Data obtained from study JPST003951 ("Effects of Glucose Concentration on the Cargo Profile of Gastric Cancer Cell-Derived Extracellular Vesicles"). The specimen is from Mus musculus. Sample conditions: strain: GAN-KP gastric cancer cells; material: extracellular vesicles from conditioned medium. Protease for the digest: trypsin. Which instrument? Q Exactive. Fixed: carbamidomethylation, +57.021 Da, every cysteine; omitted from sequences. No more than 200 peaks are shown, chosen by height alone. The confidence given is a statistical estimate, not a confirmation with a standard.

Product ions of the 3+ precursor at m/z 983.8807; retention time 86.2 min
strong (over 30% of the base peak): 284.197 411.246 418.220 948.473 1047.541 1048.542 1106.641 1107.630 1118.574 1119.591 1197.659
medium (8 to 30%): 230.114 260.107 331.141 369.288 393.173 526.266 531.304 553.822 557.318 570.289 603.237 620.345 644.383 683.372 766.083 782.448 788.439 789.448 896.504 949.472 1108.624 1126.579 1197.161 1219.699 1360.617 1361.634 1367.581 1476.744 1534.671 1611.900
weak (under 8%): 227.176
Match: LLGLCPGSSLQLVTQYLPLGSLLDHVR (prob. 0.90)
Mods: only the fixed ones
Calculated mass: 2948.6157 Da
Bonds covered: 10 of 26
Protein match: Receptor tyrosine-protein kinase erbB-3 (Erbb3, Q61526)
Protein positions: 772-798
Protein's organism: Mus musculus
Measured neutral mass: 2948.620 Da
Order not fixed by the main ion series: L4-C5, P6-Q11, L12-V13, T14-Y16, P18-L19, G20-L23, H25-R27
Fragment ions: 227.18 (b2), 284.20 (b3), 331.14 (int(GLC)), 411.25 (y3), 526.27 (y4), 553.82 (y10^2+), 557.32 (b5), 570.29 (int(PGSSLQ)), 683.37 (y12-NH3^2+), 896.50 (y8), 1106.64 (y10), 1126.58 (b11), 1197.16 (y22^2+), 1197.66 (y22^2+ iso1), 1219.70 (y11), 1611.90 (y14)